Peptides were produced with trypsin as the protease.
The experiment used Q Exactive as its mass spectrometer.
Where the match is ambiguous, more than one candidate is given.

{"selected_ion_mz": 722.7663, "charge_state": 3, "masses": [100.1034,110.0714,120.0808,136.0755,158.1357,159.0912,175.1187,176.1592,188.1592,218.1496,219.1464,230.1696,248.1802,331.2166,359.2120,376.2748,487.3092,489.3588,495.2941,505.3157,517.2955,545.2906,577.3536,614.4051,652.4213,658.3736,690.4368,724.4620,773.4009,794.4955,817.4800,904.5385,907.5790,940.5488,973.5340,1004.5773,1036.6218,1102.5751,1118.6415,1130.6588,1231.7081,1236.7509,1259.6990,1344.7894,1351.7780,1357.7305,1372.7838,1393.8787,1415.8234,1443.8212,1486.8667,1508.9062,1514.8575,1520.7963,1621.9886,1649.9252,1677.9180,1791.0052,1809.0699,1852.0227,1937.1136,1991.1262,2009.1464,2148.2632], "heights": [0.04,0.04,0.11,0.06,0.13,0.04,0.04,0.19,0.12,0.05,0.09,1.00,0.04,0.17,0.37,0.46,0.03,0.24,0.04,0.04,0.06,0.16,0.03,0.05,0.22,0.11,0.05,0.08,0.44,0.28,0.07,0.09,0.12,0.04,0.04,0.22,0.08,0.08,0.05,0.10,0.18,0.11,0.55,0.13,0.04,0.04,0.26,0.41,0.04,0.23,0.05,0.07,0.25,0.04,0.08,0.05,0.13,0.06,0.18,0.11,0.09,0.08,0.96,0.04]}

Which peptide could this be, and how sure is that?
(tmt)-EWLDK(tmt)EIAAYLK(tmt) 0.99

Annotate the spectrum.
376.2748 [y1]; 489.3588 [y2]; 652.4213 [y3]; 794.4955 [y5]; 907.5790 [y6]; 1036.6218 [y7]; 1393.8787 [y8]; 1508.9062 [y9]; 1621.9886 [y10]; 904.5385 [y11^2+]; 359.2120 [b1]; 545.2906 [b2]; 658.3736 [b3]; 773.4009 [b4]; 1130.6588 [b5]; 1259.6990 [b6]; 1372.7838 [b7]; 1443.8212 [b8]; 1514.8575 [b9]; 1677.9180 [b10]; 1791.0052 [b11]; 331.2166 [a1]; 517.2955 [a2]; 1231.7081 [a6]; 1344.7894 [a7]; 1415.8234 [a8]; 1486.8667 [a9]; 1649.9252 [a10]; 487.3092 [int K(tmt)E]; 136.0755 [immonium Y]; 159.0912 [immonium W]; 230.1696 [cleaved tag]

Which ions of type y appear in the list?
y1, y2, y3, y5, y6, y7, y8, y9, y10 and y11.

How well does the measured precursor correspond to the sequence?
theoretical_mz=722.7641; error=+3.0 ppm.